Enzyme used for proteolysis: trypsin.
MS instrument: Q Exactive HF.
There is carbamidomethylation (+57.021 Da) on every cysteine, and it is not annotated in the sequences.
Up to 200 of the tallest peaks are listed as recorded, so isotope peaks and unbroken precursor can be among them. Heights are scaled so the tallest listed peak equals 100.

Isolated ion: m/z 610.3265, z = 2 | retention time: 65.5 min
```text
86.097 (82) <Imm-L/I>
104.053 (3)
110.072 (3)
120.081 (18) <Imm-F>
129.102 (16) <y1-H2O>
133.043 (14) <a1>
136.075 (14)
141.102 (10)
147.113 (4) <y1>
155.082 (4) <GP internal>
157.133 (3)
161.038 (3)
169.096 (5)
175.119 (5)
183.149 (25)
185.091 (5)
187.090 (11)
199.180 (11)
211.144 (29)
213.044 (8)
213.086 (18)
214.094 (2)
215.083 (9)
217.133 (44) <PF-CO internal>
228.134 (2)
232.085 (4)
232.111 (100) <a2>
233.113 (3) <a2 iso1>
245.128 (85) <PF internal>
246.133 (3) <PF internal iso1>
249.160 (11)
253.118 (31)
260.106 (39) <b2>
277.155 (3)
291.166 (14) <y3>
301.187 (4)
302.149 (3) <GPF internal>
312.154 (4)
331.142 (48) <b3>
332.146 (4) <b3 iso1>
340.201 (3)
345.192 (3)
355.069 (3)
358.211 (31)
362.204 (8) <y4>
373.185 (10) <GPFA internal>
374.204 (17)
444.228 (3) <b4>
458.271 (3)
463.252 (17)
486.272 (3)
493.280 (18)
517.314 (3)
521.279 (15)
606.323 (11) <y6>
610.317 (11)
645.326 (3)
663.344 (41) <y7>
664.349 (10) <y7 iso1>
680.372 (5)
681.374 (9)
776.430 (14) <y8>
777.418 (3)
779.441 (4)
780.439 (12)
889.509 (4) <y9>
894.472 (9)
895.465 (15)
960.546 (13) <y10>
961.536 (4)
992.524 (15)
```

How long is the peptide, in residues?
12 residues.

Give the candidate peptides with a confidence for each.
{"CVALIGPFASGK": "99%"}

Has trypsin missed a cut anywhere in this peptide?
None.

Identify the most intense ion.
At m/z 232.111 the ion is a2, which denotes the first 2 residues (CV), charge 1+, minus CO.